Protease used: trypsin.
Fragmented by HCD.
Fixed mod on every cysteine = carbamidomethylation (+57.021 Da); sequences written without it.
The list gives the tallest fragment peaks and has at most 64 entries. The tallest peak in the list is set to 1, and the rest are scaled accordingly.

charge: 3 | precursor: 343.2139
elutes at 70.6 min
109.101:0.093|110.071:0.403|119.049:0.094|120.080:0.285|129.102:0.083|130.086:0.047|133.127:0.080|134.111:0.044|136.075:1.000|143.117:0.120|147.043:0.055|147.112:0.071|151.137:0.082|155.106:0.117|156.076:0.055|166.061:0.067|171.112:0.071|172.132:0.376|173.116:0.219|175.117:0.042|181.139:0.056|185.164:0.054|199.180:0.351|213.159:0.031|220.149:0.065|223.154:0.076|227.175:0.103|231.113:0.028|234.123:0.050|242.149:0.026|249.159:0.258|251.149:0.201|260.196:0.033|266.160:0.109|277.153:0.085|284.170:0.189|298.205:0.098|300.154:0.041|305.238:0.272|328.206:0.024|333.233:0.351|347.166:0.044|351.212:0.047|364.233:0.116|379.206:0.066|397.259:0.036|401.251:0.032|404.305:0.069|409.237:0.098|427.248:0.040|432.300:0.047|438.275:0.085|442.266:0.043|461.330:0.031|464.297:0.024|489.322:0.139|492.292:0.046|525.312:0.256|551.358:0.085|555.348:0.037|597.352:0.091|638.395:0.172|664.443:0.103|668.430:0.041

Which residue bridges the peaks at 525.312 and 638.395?
Difference 113.083, in line with leucine or isoleucine (L/I) (residue mass 113.084).

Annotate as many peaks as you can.
110.071 is immonium H, 129.102 is y1-H2O, 130.086 is y1-NH3, 136.075 is immonium Y, 147.112 is y1, 242.149 is int. LGA, 249.159 is a2, 266.160 is y2-H2O, 277.153 is b2, 284.170 is y2, 379.206 is int. GAIH, 525.312 is y5, 638.395 is y6

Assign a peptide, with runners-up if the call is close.
YLLLGAIHK (prob. 99%)

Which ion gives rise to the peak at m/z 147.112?
Identity of m/z 147.112: y1 - the last residue (K), charge 1+.

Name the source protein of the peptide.
Tetratricopeptide repeat protein 39C (TTC39C, Q8N584), residues 488 to 496.